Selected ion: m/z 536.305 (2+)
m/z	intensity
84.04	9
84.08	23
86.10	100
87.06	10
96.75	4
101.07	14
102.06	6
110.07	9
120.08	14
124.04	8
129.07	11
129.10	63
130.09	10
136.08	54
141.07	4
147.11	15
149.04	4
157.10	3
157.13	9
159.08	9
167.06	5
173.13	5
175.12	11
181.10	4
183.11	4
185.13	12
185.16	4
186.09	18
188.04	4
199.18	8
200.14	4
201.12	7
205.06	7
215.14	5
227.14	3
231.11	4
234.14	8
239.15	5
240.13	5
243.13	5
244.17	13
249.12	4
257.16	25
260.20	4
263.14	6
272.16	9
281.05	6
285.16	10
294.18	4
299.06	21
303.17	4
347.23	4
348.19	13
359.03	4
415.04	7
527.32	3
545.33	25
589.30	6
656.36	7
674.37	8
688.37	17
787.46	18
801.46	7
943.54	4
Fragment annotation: y1+ +K = 147.11, y2+ +S = 234.14, y3+ +I = 347.23, y5+ +PT = 545.33, y6+ +E = 674.37, y7+ +L = 787.46, y9+ +GV = 943.54, b2+ +GA = 129.07, b3+ +G = 186.09, b4+ +V = 285.16, y1-H2O+ = 129.10, y1-NH3+ = 130.09, y5-H2O+ = 527.32, y6-H2O+ = 656.36, a2+ = 101.07, a4+ = 257.16, E-H2O immonium = 84.04, K-NH3 immonium = 84.08, L/I immonium = 86.10, E immonium = 102.06
Ranked matches:
1. GAGVLEPTISK, probability 99%
Modified residues: none
Monoisotopic mass: 1070.5972 Da
Intensity explained: 52%
Cleavages seen: 8 of 10
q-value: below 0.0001
Observed mass: 1070.595 Da
Order not shown by the fragments: G1-A2, P7-T8

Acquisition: Sample source (organism): Trichoplax sp. H2. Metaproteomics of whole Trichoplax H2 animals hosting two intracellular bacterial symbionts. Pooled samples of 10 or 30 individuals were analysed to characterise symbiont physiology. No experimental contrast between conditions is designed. Conditions of this sample: material: whole animals. The digestion used trypsin. Instrument and fragmentation method: Q Exactive, HCD.